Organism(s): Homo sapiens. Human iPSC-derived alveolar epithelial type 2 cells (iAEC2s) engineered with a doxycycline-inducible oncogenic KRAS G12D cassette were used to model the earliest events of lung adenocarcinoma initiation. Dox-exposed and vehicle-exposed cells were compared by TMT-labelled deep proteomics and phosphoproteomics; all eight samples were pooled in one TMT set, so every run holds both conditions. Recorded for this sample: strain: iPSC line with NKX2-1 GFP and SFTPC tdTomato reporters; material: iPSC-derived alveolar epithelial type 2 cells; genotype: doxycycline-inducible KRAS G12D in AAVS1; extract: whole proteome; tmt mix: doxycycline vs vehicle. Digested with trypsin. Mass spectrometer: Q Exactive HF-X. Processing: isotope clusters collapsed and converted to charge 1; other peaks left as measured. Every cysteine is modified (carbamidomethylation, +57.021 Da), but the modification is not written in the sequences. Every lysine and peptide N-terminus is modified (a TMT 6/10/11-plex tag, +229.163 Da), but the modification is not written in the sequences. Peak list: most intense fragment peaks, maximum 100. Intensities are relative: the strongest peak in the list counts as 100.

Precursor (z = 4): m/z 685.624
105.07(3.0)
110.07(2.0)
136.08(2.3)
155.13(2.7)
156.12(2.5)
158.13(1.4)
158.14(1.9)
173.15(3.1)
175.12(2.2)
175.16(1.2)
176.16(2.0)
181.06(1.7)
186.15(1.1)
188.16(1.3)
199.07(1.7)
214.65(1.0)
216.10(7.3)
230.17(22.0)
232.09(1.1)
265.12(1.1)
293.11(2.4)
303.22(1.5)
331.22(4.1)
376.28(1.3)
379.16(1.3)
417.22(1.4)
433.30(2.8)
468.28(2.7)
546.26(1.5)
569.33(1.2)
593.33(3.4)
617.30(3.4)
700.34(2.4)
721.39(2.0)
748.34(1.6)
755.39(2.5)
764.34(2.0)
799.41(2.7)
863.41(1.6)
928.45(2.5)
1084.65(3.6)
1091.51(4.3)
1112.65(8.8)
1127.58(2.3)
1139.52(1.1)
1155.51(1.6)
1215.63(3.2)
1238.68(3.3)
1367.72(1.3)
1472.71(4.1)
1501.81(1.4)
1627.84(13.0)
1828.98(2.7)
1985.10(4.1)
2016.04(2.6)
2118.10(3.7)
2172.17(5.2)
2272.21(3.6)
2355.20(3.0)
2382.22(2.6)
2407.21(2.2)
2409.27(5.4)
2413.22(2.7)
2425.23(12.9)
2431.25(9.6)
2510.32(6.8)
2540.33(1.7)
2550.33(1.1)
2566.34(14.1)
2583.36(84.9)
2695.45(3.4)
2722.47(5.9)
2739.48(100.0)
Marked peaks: 376.28 = y1 +K, 433.30 = y2 +G, 593.33 = y3 +C, 721.39 = y4 +Q, 1238.68 = y6 +CK, 1367.72 = y7 +E, 1627.84 = y9 +PY, 1985.10 = y10 +K, 2272.21 = y13 +TGE, 2409.27 = y14 +H, 331.22 = b1 +T, 468.28 = b2 +H, 569.33 = b3 +T, 755.39 = b5 +GE, 1112.65 = b6 +K, 1501.81 = b9 +PYE, 303.22 = a1, 1084.65 = a6, 2739.48 = parent, 110.07 = immonium H, 136.08 = immonium Y, 230.17 = tag ion
Best hit: THTGEKPYECKQCGK, probability 95%
Modifications: only the fixed ones; Chemical formula: C107[13C]16H199N27[15N]4O34S2; Calculated mass: 2738.4655 Da; Matched intensity: 44%; Neutral mass: 2738.467 Da; Order not shown by the fragments: G4-E5, P7-Y8, C10-K11